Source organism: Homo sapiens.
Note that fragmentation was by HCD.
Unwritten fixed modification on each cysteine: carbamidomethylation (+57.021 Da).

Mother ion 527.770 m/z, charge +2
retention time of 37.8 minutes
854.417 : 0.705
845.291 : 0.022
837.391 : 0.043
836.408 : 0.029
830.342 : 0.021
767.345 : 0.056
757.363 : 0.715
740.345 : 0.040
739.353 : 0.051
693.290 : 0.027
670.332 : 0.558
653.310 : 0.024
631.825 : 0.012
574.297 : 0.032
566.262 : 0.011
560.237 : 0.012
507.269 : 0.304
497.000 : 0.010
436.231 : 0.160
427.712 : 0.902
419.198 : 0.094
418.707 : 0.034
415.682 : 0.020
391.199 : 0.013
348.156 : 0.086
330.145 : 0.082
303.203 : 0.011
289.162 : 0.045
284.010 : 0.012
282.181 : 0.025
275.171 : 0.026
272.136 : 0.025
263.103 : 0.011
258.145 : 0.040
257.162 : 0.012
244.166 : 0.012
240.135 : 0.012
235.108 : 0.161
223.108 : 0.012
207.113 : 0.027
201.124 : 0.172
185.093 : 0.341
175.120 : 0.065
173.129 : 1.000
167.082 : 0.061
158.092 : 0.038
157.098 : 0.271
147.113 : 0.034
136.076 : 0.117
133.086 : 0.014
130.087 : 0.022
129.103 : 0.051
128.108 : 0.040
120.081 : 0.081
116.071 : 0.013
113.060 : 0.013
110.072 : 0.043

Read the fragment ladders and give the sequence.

Charge 2+ and m/z 527.770 put the neutral mass of the precursor at 1053.525 Da.

y-ion ladder, read starting at the C-terminus, from H2O plus a proton (19.018):
y1 175.120: +156.102 = R
y2 289.162: +114.042 = N
y3 436.231: +147.069 = F
y4 507.269: +71.038 = A
y5 670.332: +163.063 = Y
y6 757.363: +87.031 = S
y7 854.417: +97.054 = P
End of the y ladder to MH+: 200.12 = a gap that fits L/I + S, or T + V (order open)

Putting the steps together: [200.12 Da]PSYAFNR. This is not a full sequence.

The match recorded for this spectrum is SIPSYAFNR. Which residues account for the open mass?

200.12: SI, 200.116 by calculation
The whole peptide comes to 1053.524 Da, against 1053.525 measured.

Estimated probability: 0.99
Fragment ions: 173.129 a2 | 427.712 y7^2 | 757.363 y6 | 854.417 y7 | 670.332 y5 | 185.093 int(PS) | 507.269 y4 | 157.098 int(PS-CO) | 201.124 b2 | 235.108 int(YA) | 436.231 y3 | 136.076 imm(Y) | 348.156 int(PSY) | 330.145 int(PSY-H2O) | 120.081 imm(F) | 175.120 y1 | 167.082 int(PS-H2O) | 739.353 y6-H2O | 289.162 y2 | 837.391 y7-NH3 | 158.092 y1-NH3 | 418.707 y7-H2O^2 | 836.408 y7-H2O | 207.113 int(YA-CO) | 272.136 y2-NH3 | 653.310 y5-NH3 | 566.262 int(PSYAF)